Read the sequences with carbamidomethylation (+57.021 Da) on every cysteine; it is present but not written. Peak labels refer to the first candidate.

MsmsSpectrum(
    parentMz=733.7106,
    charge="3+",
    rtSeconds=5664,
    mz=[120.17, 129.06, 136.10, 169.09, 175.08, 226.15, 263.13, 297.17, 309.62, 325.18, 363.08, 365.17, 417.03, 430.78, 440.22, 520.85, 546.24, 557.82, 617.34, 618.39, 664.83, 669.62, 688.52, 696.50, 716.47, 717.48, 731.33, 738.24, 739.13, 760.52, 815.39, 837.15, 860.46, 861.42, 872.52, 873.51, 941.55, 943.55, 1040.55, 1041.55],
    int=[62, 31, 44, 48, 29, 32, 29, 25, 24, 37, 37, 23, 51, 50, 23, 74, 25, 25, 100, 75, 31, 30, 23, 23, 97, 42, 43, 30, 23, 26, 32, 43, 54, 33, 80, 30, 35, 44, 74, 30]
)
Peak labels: y1 +R (175.08), y4 +ELE (546.24), y5 +A (617.34), y6 +V (716.47), y7 +V (815.39), y8 +G (872.52), y9 +A (943.55), y10 +P (1040.55), y10(2+) (520.85), b5(2+) (309.62), b6 +L (731.33), b7 +E (860.46), b7(2+) (430.78), imm(Y) (136.10), y6+i (717.48), b7+i (861.42), y8+i (873.51), y10+i (1041.55)
Best match: AHYVM[Oxidation]LEIDAPAGVVAELER - 99%
Modifications: oxidation on M5; Calculated mass: 2198.1042 Da; Mass error: +2.6 ppm; Backbone bonds with an ion: 11 of 19

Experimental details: Organisms in this study: Rhizobium sp. Leaf68 and Sphingomonas sp. Leaf257. Protein digestion was performed with trypsin. Precursors were fragmented using HCD; instrument: Orbitrap Fusion. MS2 resolution: low (0.5 m/z tolerance).